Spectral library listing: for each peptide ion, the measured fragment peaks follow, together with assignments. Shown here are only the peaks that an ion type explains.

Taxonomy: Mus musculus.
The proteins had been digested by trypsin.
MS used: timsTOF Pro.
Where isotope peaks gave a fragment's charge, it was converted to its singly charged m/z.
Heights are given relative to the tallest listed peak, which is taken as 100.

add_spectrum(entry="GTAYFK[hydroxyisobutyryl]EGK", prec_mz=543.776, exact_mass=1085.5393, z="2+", peaks=[
    (1086.545, 68, "p+"),
    (1029.526, 9, "y8+"),
    (940.451, 1, "b8+"),
    (928.473, 90, "y7+"),
    (857.440, 84, "y6+"),
    (840.427, 3, "y6-H2O+ 13C"),
    (839.427, 2, "y6-H2O+"),
    (694.376, 100, "y5+"),
    (676.368, 5, "y5-H2O+"),
    (596.307, 1, "internal-AYFK[hydroxyisobutyryl]"),
    (547.309, 29, "y4+"),
    (540.244, 7, "b5+"),
    (529.294, 3, "y4-H2O+"),
    (522.231, 4, "b5-H2O+"),
    (429.223, 2, "y6++"),
    (393.175, 11, "b4+"),
    (375.167, 1, "b4-H2O+"),
    (333.176, 2, "y3+"),
    (315.167, 4, "y3-H2O+"),
    (212.106, 3, "b3-H2O+")
])
ID confidence: 0.90

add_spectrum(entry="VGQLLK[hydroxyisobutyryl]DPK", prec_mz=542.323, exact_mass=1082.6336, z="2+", peaks=[
    (1083.639, 100, "p+"),
    (984.571, 64, "y8+"),
    (967.545, 15, "y8-NH3+"),
    (927.549, 28, "y7+"),
    (910.525, 5, "y7-NH3+"),
    (840.480, 32, "b7+"),
    (823.455, 7, "b7-NH3+"),
    (822.469, 3, "b7-H2O+"),
    (799.491, 81, "y6+"),
    (781.481, 1, "y6-H2O+"),
    (725.454, 11, "b6+"),
    (708.422, 2, "b6-NH3+"),
    (686.406, 82, "y5+"),
    (573.324, 45, "y4+"),
    (556.329, 6, "internal-LLK[hydroxyisobutyryl]D"),
    (555.314, 1, "y4-H2O+"),
    (511.322, 13, "b5+"),
    (492.786, 4, "y8++"),
    (483.328, 7, "a5+"),
    (455.272, 10, "y7-H2O++"),
    (443.250, 5, "internal-LK[hydroxyisobutyryl]D"),
    (412.256, 2, "internal-GQLL"),
    (398.239, 13, "b4+"),
    (370.243, 5, "a4+"),
    (359.192, 8, "y3+"),
    (330.166, 1, "internal-K[hydroxyisobutyryl]D"),
    (299.170, 2, "internal-GQL"),
    (285.154, 14, "b3+"),
    (244.165, 11, "y2+")
])
ID confidence: 0.90

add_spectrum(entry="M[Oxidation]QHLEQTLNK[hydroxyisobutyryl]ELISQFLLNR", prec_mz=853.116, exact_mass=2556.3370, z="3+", peaks=[
    (2269.181, 43, "b18+"),
    (2156.097, 21, "b17+"),
    (2043.025, 49, "b16+"),
    (1750.884, 12, "b14-NH3+"),
    (1680.853, 61, "b13+"),
    (1567.778, 93, "b12+"),
    (1550.755, 29, "b12-NH3+"),
    (1454.691, 82, "b11+"),
    (1446.840, 2, "y11+"),
    (1111.503, 10, "b9+"),
    (1103.655, 15, "y9+"),
    (1069.535, 8, "b17-H2O++"),
    (990.572, 47, "y8+"),
    (877.487, 100, "y7+"),
    (790.459, 33, "y6+"),
    (780.941, 7, "y12++"),
    (723.918, 8, "y11++"),
    (719.341, 8, "b11-NH3++"),
    (663.333, 51, "b10++"),
    (662.396, 47, "y5+"),
    (654.826, 16, "b10-NH3++"),
    (645.374, 5, "y5-NH3+"),
    (616.851, 8, "y10++"),
    (552.322, 13, "y9++"),
    (515.332, 24, "y4+"),
    (462.245, 5, "b4-CH4SO+"),
    (442.694, 6, "b7++"),
    (402.243, 32, "y3+")
])
ID confidence: 0.90